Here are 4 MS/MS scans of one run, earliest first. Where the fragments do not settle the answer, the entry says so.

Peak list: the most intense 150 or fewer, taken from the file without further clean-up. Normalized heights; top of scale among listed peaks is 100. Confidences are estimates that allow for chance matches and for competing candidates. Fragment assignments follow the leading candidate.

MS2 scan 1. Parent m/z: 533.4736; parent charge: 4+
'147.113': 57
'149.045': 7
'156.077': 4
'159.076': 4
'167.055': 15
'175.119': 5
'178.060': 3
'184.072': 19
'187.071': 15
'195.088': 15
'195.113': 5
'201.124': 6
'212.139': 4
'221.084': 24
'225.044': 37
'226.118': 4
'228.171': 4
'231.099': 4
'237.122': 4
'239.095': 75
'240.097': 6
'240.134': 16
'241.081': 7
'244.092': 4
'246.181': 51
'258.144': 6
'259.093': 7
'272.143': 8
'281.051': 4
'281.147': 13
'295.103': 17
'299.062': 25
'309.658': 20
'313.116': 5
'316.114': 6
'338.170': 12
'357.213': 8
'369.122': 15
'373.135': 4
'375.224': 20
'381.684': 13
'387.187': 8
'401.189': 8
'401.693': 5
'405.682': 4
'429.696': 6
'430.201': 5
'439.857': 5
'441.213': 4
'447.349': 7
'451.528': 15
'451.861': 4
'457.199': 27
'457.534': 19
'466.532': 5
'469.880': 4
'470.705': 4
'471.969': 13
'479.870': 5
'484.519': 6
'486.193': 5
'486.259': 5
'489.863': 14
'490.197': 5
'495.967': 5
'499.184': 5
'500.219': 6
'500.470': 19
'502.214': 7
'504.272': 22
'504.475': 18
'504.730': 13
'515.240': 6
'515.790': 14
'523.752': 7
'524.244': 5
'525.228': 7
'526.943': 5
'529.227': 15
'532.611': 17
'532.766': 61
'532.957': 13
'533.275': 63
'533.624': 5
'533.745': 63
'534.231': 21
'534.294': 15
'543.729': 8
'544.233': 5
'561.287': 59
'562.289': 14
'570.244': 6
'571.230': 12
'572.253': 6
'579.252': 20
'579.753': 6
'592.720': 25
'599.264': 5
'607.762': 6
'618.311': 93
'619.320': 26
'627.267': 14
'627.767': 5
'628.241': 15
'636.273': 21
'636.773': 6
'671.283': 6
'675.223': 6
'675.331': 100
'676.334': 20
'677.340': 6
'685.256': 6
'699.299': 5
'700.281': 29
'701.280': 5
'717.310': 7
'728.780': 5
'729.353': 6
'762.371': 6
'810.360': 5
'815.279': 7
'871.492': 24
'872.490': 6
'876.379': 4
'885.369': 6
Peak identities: {"675.331": "y7", "618.311": "y6", "561.287": "y5", "147.113": "y1", "246.181": "y2", "700.281": "b6-H3PO4", "619.320": "y6 iso1", "592.720": "b9(2+)", "504.272": "y4", "636.273": "b12-H3PO4(2+)", "579.252": "b10-H3PO4(2+)", "676.334": "y7 iso1", "309.658": "y6(2+)", "375.224": "y3", "240.134": "b2-H2O", "628.241": "b10(2+)", "187.071": "internal GE", "562.289": "y5 iso1", "381.684": "y8(2+)", "281.147": "y5(2+)", "338.170": "y7(2+)", "571.230": "b5-H3PO4", "357.213": "y3-H2O", "543.729": "b9-H3PO4(2+)", "401.189": "y9-H2O(2+)", "272.143": "y5-H2O(2+)", "387.187": "b3", "241.081": "internal EE-H2O", "502.214": "b4", "259.093": "internal EE", "636.773": "b12-H3PO4(2+) iso1", "316.114": "internal GEE", "429.696": "y10-H2O(2+)", "685.256": "b12(2+)", "579.753": "b10-H3PO4(2+) iso1", "677.340": "y7 iso2", "607.762": "b11-H3PO4(2+)", "258.144": "b2", "762.371": "y8", "486.259": "y4-H2O", "401.693": "y9-H2O(2+) iso1", "430.201": "y10-H2O(2+) iso1", "701.280": "b6-H3PO4 iso1", "486.193": "b13(3+)", "544.233": "b9-H3PO4(2+) iso1", "728.780": "b13(2+)", "228.171": "y2-H2O", "231.099": "internal EE-CO", "244.092": "internal GGE", "373.135": "internal GGEE", "159.076": "internal GE-CO"}
Ranked matches:
* KEEDS[Phospho]EKEEAGGSGGGEEVK	high
Chemical formula: C81H132N23O42P
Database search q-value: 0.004

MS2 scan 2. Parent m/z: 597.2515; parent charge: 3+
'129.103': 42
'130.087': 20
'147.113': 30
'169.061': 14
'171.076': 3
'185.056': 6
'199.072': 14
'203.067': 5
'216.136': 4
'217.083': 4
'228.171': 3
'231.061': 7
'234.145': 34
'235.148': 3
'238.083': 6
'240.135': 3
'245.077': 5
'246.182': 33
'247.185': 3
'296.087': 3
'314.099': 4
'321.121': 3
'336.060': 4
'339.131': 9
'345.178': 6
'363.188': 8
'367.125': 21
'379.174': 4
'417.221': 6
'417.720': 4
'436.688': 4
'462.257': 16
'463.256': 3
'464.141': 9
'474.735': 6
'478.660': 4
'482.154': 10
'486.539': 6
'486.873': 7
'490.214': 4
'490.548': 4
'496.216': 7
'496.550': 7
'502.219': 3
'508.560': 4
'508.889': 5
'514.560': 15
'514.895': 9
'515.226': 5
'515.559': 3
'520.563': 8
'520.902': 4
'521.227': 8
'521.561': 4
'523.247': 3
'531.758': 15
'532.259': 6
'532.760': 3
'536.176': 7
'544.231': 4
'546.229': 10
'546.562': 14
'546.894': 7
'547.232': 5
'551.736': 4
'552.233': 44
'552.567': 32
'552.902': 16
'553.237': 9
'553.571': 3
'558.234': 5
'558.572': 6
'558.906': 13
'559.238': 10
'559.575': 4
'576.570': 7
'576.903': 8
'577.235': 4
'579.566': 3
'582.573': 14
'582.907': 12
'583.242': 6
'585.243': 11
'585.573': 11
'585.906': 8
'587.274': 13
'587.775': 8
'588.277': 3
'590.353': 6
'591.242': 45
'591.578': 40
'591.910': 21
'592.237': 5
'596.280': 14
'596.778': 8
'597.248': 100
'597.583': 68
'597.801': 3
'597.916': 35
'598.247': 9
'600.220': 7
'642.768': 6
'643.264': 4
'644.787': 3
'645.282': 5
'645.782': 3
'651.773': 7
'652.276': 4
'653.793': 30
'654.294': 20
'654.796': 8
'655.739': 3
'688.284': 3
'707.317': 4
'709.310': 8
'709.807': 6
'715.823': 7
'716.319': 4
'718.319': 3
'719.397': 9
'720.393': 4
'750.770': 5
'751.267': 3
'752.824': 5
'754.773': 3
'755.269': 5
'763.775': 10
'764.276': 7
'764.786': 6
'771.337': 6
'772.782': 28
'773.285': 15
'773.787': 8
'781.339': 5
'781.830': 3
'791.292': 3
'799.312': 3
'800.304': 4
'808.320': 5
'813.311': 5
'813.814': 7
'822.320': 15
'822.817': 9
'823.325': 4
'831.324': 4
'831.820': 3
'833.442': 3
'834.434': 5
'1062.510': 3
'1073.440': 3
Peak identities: {"597.248": "prec(3+)", "597.583": "prec(3+) iso1", "591.242": "prec-H2O(3+)", "129.103": "y1-H2O", "591.578": "prec-H2O(3+) iso1", "597.916": "prec(3+) iso2", "246.182": "y2", "147.113": "y1", "772.782": "b13(2+)", "591.910": "prec-H2O(3+) iso2", "130.087": "y1-NH3", "462.257": "y4", "822.320": "b14(2+)", "773.285": "b13(2+) iso1", "558.906": "y14(3+)", "763.775": "b13-H2O(2+)", "559.238": "y14(3+) iso1", "719.397": "y6", "598.247": "prec(3+) iso3", "822.817": "b14(2+) iso1", "773.787": "b13(2+) iso2", "520.563": "y13(3+)", "231.061": "b2", "651.773": "y11(2+)", "764.276": "b13-H2O(2+) iso1", "715.823": "y12(2+)", "536.176": "b9(2+)", "600.220": "b10(2+)", "813.814": "b14-NH3(2+)", "642.768": "y11-H2O(2+)", "771.337": "y13-H2O(2+)", "345.178": "internal KES", "813.311": "b14-H2O(2+)", "203.067": "a2", "834.434": "y7", "520.902": "y13(3+) iso1", "478.660": "b8(2+)", "823.325": "b14(2+) iso2", "716.319": "y12(2+) iso1", "707.317": "y12-NH3(2+)", "652.276": "y11(2+) iso1", "559.575": "y14(3+) iso2", "551.736": "y9(2+)", "247.185": "y2 iso1", "463.256": "y4 iso1", "228.171": "y2-H2O", "655.739": "b11-H2O(2+)", "688.284": "b6"}
Ranked matches:
* DDEKAETEDKESEVK with a potassium ion in place of a proton (+37.956 Da); the site is not settled	fairly high

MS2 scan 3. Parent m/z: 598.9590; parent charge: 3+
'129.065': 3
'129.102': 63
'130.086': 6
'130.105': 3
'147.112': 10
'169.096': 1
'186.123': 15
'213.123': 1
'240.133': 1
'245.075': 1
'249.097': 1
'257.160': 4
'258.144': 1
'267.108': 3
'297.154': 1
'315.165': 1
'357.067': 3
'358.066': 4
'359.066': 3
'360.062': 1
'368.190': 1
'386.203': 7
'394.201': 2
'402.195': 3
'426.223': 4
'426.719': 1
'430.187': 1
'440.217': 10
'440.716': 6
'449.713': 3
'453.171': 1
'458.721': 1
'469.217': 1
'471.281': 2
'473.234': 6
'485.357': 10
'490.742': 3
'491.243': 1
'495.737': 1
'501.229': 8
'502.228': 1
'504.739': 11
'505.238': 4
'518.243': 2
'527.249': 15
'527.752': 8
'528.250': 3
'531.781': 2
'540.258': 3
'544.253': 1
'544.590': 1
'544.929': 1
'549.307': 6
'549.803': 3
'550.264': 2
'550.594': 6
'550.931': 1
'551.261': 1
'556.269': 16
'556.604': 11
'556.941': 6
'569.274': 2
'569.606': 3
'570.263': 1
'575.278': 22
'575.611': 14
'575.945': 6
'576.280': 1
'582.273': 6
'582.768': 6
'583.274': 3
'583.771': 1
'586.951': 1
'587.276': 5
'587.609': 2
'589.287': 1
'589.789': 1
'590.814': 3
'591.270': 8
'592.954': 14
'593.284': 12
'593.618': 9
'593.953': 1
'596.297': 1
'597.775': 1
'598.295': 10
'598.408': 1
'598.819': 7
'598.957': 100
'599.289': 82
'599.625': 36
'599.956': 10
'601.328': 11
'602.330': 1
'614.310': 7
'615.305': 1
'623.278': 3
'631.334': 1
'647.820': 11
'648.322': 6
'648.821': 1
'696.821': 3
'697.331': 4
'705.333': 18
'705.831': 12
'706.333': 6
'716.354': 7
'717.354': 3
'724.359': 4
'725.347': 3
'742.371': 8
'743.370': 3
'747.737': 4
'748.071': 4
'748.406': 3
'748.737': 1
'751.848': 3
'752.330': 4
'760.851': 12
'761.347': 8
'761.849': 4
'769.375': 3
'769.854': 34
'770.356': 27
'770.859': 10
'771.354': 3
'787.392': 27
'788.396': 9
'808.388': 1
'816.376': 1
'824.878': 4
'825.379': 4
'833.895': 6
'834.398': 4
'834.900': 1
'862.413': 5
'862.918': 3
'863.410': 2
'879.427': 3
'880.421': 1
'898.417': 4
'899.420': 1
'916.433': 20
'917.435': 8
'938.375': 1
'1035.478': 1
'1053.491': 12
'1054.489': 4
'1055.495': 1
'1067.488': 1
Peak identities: {"598.957": "prec(3+)", "599.289": "prec(3+) iso1", "129.102": "y1-H2O", "599.625": "prec(3+) iso2", "769.854": "y14(2+)", "787.392": "y8", "770.356": "y14(2+) iso1", "575.278": "y16(3+)", "916.433": "y9", "705.333": "y13(2+)", "556.269": "y15(3+)", "527.249": "y10(2+)", "186.123": "internal GK", "592.954": "prec-H2O(3+)", "575.611": "y16(3+) iso1", "760.851": "y14-H2O(2+)", "705.831": "y13(2+) iso1", "593.284": "prec-H2O(3+) iso1", "1053.491": "y10", "647.820": "y12(2+)", "504.739": "b9(2+)", "556.604": "y15(3+) iso1", "601.328": "y6", "147.112": "y1", "770.859": "y14(2+) iso2", "440.217": "b8(2+)", "599.956": "prec(3+) iso3", "593.618": "prec-H2O(3+) iso2", "788.396": "y8 iso1", "742.371": "b7", "527.752": "y10(2+) iso1", "761.347": "y14-H2O(2+) iso1", "501.229": "b5", "917.435": "y9 iso1", "716.354": "y7", "386.203": "b4", "614.310": "b6", "440.716": "b8(2+) iso1", "473.234": "y5", "582.768": "y11-NH3(2+)", "833.895": "y15(2+)", "706.333": "y13(2+) iso2", "648.322": "y12(2+) iso1", "582.273": "y11-H2O(2+)", "575.945": "y16(3+) iso2", "556.941": "y15(3+) iso2", "130.086": "y1-NH3", "862.413": "y16(2+)", "505.238": "b9(2+) iso1", "898.417": "y9-H2O", "1054.489": "y10 iso1", "824.878": "b16(2+)", "834.398": "y15(2+) iso1", "257.160": "b3", "724.359": "b7-H2O", "825.379": "b16(2+) iso1", "697.331": "b13(2+)", "761.849": "y14-H2O(2+) iso2", "130.105": "y1-H2O iso1", "725.347": "b7-NH3", "267.108": "internal HE", "129.065": "b2", "449.713": "y9-H2O(2+)", "769.375": "y8-H2O", "528.250": "y10(2+) iso2", "696.821": "y13-NH3(2+)", "717.354": "y7 iso1", "743.370": "b7 iso1", "771.354": "y14(2+) iso3", "862.918": "y16(2+) iso1", "540.258": "b10(2+)", "879.427": "b8", "402.195": "y4", "583.274": "y11-NH3(2+) iso1", "394.201": "y8(2+)", "518.243": "y10-H2O(2+)", "458.721": "y9(2+)", "602.330": "y6 iso1", "240.133": "b3-NH3", "249.097": "internal HE-H2O", "368.190": "b4-H2O", "834.900": "y15(2+) iso2", "648.821": "y12(2+) iso2", "502.228": "b5 iso1", "576.280": "y16(3+) iso3", "245.075": "internal ED", "899.420": "y9-H2O iso1", "495.737": "b9-H2O(2+)", "315.165": "internal GKE", "596.297": "b6-H2O", "1035.478": "y10-H2O", "583.771": "y11-NH3(2+) iso2", "593.953": "prec-H2O(3+) iso3", "453.171": "internal HEAD", "1055.495": "y10 iso2", "297.154": "internal KAN[Ammonia-loss]", "258.144": "internal KE"}
Ranked matches:
* AGKEDIQHEADKAN[Ammonia-loss]GTK	medium

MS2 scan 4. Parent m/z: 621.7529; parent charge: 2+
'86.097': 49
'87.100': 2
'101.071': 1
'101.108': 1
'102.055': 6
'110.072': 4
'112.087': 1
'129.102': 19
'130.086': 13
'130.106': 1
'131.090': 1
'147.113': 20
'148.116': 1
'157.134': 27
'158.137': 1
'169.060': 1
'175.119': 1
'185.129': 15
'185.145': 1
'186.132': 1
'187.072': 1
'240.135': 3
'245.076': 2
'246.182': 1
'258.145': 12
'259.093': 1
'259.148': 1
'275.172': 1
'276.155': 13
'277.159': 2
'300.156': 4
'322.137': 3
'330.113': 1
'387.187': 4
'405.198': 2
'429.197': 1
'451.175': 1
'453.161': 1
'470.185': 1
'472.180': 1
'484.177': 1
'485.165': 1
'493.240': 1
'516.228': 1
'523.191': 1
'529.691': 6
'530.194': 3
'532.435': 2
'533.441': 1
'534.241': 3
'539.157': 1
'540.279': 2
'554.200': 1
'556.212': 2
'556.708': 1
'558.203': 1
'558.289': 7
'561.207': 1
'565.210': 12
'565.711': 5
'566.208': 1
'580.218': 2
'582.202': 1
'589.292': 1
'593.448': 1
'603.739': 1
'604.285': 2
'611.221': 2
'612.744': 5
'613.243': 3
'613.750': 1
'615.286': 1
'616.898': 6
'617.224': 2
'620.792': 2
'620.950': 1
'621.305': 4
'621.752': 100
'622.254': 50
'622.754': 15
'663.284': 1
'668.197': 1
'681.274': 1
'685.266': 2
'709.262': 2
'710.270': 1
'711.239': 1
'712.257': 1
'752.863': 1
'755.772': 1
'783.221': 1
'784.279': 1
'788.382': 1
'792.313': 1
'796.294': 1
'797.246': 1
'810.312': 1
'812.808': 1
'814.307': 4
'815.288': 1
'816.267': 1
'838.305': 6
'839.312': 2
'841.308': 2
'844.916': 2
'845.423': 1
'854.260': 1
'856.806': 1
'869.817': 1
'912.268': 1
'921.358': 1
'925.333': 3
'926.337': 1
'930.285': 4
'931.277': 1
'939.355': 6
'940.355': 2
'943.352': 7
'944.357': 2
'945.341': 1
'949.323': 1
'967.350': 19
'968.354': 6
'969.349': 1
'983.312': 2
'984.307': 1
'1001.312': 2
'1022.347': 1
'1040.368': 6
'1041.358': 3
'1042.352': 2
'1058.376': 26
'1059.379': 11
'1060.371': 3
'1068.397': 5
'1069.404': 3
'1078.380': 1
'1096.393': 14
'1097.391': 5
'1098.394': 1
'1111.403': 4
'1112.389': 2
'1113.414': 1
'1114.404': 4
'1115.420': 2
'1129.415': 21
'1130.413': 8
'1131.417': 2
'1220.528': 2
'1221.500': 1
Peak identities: {"621.752": "prec(2+)", "622.254": "prec(2+) iso1", "86.097": "imm L/I", "157.134": "a2", "1058.376": "y8", "1129.415": "y9", "147.113": "y1", "129.102": "y1-H2O", "967.350": "b8", "185.129": "b2", "622.754": "prec(2+) iso2", "1096.393": "b9", "130.086": "y1-NH3", "276.155": "y2", "258.145": "y2-H2O", "565.210": "y9(2+)", "1059.379": "y8 iso1", "1130.413": "y9 iso1", "943.352": "y7", "968.354": "b8 iso1", "529.691": "y8(2+)", "838.305": "b7", "102.055": "imm E", "939.355": "a8", "1040.368": "y8-H2O", "565.711": "y9(2+) iso1", "1097.391": "b9 iso1", "1068.397": "a9", "612.744": "prec-H2O(2+)", "300.156": "b3", "1111.403": "y9-H2O", "814.307": "y6", "387.187": "y3-H2O", "1041.358": "y8-NH3", "613.243": "prec-H2O(2+) iso1", "1069.404": "a9 iso1", "534.241": "y4", "530.194": "y8(2+) iso1", "925.333": "y7-H2O", "709.262": "b6", "87.100": "imm L/I iso1", "839.312": "b7 iso1", "944.357": "y7 iso1", "405.198": "y3", "1131.417": "y9 iso2", "940.355": "a8 iso1", "277.159": "y2 iso1", "580.218": "b5", "1112.389": "y9-NH3", "245.076": "internal DE", "969.349": "b8 iso2", "796.294": "y6-H2O", "810.312": "a7", "101.108": "imm K", "158.137": "a2 iso1", "187.072": "internal AD", "259.148": "y2-H2O iso1", "566.208": "y9(2+) iso2", "472.180": "y7(2+)", "926.337": "y7-H2O iso1", "516.228": "y4-H2O", "130.106": "y1-H2O iso1", "613.750": "prec-H2O(2+) iso2", "1098.394": "b9 iso2", "429.197": "b4", "148.116": "y1 iso1", "539.157": "internal EE[Cation:Na]EE", "681.274": "a6", "663.284": "y5", "1078.380": "b9-H2O", "186.132": "b2 iso1", "710.270": "b6 iso1", "259.093": "internal EE", "131.090": "y1-NH3 iso1"}
Ranked matches:
* LADEEEEEEK with a sodium ion in place of a proton (+21.982 Da); the site is not settled	fairly high

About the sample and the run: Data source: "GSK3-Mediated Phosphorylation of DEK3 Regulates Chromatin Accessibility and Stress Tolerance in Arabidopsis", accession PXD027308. Taxonomy: Arabidopsis thaliana. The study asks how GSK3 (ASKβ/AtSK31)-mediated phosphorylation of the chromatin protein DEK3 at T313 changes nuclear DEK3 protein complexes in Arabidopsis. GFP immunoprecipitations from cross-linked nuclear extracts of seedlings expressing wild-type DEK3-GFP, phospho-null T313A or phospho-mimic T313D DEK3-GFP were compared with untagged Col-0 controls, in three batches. Sample details: material: seedling nuclei; time: 10 days old; genotype: DEK3 T313A-GFP (phospho-null); treatment: GFP immunoprecipitation; extract: anti-GFP pull-down of cross-linked nuclear extract. Enzyme: trypsin. Note that the data were acquired on Q Exactive with HCD fragmentation.